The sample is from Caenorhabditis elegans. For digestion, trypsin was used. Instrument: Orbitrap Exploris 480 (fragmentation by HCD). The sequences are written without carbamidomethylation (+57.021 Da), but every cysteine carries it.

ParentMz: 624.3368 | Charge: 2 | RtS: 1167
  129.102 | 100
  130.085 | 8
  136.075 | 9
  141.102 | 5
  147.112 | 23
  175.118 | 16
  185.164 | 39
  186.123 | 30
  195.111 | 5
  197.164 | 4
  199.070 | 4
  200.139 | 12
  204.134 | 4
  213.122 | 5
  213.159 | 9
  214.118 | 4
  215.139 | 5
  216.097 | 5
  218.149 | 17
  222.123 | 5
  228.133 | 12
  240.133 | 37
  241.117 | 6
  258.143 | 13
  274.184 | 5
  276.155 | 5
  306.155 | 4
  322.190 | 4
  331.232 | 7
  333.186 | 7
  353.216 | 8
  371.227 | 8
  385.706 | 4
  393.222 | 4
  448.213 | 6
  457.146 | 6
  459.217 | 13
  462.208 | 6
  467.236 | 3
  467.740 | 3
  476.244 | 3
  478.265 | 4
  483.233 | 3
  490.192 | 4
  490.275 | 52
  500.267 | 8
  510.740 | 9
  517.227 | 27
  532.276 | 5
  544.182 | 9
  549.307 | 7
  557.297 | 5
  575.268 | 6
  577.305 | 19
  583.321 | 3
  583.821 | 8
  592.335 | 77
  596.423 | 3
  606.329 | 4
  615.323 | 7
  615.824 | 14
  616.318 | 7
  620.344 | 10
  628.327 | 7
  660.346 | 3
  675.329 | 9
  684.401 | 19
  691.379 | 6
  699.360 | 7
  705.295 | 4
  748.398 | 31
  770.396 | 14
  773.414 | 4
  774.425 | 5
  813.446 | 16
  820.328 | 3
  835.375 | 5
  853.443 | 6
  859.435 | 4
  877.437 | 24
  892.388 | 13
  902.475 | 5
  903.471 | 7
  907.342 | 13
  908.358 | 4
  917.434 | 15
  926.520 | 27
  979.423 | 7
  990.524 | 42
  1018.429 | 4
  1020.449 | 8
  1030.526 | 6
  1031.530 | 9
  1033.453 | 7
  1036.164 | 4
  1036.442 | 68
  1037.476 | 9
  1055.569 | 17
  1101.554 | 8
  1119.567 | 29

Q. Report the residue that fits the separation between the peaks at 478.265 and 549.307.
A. Gap of 71.042 observed, consistent with residue mass 71.037 for alanine (A).

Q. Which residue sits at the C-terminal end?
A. Residue: lysine (K).

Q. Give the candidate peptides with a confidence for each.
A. KELEGAAAM[+15.9949]LAK [0.99]

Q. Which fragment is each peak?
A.
y(1)-H2O 129.102
y(1)-NH3 130.085
y(1) 147.112
y(2)-H2O 200.139
int. AAA 214.118
y(2) 218.149
b(2)-H2O 240.133
b(2)-NH3 241.117
b(2) 258.143
b(6)-NH3++ 306.155
y(3) 331.232
b(3)-H2O 353.216
b(3) 371.227
b(8)++ 385.706
b(9)++ 459.217
y(4) 478.265
b(4) 500.267
y(5)-NH3 532.276
y(5) 549.307
b(5) 557.297
prec-CH4SO++ 592.335
prec-H2O++ 615.323
prec-NH3++ 615.824
y(6) 620.344
b(6) 628.327
y(8)-CH4SO 684.401
y(7) 691.379
b(7) 699.360
y(8) 748.398
b(8) 770.396
y(9)-CH4SO 813.446
y(9)-H2O 859.435
y(9) 877.437
b(9) 917.434
y(10)-CH4SO 926.520
y(10) 990.524
b(10) 1030.526
y(11)-CH4SO 1055.569
b(11) 1101.554
y(11) 1119.567

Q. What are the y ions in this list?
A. y1, y2, y3, y4, y5, y6, y7, y8, y9, y10 and y11.

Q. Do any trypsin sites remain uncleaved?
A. Yes; the enzyme missed 1, after K1.